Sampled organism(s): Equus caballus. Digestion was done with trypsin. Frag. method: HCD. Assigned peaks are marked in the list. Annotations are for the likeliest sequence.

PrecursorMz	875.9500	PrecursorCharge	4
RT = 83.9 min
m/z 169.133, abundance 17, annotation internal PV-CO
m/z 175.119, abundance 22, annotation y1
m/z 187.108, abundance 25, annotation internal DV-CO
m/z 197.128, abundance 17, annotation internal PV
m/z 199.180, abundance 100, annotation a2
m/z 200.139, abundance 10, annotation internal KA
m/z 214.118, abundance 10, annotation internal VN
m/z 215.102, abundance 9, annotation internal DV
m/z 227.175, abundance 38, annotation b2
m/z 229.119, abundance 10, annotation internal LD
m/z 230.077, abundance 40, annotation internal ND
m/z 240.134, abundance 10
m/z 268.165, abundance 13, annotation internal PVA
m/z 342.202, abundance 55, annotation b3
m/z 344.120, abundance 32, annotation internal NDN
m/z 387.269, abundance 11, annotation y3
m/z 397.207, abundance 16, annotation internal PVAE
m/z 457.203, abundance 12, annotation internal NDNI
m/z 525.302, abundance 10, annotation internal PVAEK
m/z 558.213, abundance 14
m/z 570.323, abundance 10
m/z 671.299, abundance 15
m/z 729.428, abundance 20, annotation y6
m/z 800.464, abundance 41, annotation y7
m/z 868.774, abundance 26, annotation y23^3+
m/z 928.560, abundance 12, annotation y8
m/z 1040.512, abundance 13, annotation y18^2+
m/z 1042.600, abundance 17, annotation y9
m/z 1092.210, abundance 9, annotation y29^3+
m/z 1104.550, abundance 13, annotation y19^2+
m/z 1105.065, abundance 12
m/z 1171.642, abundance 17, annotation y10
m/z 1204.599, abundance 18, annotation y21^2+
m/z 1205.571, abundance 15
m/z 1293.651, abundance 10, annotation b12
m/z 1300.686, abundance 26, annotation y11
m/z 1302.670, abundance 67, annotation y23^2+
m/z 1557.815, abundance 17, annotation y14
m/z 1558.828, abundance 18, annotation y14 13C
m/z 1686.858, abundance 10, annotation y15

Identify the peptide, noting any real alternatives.
ILDVNDNIPVAEKETYEGTVEENKANVEVIR, probability 0.99

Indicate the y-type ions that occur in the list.
y1, y3, y6, y7, y8, y9, y10, y11, y14, y15, y18, y19, y21, y23 and y29.

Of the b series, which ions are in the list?
b2, b3 and b12.